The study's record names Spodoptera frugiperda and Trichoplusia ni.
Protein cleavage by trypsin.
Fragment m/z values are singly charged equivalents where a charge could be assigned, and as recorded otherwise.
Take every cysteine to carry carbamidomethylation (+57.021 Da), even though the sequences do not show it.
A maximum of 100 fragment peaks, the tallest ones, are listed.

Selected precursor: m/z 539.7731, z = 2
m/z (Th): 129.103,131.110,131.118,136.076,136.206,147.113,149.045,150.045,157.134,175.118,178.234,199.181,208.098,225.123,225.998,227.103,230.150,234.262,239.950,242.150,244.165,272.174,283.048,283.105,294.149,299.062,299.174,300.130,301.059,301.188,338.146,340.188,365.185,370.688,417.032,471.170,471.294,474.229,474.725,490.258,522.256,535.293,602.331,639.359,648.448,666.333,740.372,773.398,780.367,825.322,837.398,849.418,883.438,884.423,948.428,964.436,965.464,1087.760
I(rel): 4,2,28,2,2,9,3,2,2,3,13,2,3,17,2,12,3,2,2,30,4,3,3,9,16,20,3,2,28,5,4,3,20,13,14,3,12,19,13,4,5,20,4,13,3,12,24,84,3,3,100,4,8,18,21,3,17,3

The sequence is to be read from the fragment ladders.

At charge 2+, a precursor m/z of 539.7731 gives a neutral mass of 1077.532 Da.

The y ladder begins at 19.018 (water plus a proton) and is read from the C-terminus:
y1 147.113: +128.095 = K
y2 294.149: +147.036 = M(+15.99)
y3 365.185: +71.036 = A
y5 535.293: +170.108 = a gap that fits A + V, or G + L/I (order open)
y6 666.333: +131.040 = M
y7 780.367: +114.034 = N
y8 837.398: +57.031 = G
y9 965.464: +128.066 = Q
MH+ minus the last y ion: 113.07 = L/I

The b-ion series, read from the N-terminus, with a start of 1.007 (one proton):
b2 242.150: +241.143 = a gap that fits L/I + Q (order open)
b3 299.174: +57.024 = G

What the steps support is LQGNM(170.108 Da)AM[Oxidation]K; they leave the rest open. Mass does not tell L from I, so L stands for either.

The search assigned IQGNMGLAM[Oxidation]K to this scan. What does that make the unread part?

170.108 Da is GL, whose residues add up to 170.106.
Calculated mass 1077.531 Da; observed 1077.532 Da.

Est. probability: 99%
Marked peaks: y1-H2O+ 129.103, y1+ 147.113, b2-NH3+ 225.123, y2-CH4SO+ 230.150, b2+ 242.150, y2+ 294.149, b3+ 299.174, internal QGN 300.130, y3-CH4SO+ 301.188, y3+ 365.185, y5-CH4SO+ 471.294, y9-NH3++ 474.725, y5+ 535.293, y6-CH4SO+ 602.331, y6+ 666.333, y8-CH4SO+ 773.398, y7+ 780.367, y8+ 837.398, y9-NH3+ 948.428, y9+ 965.464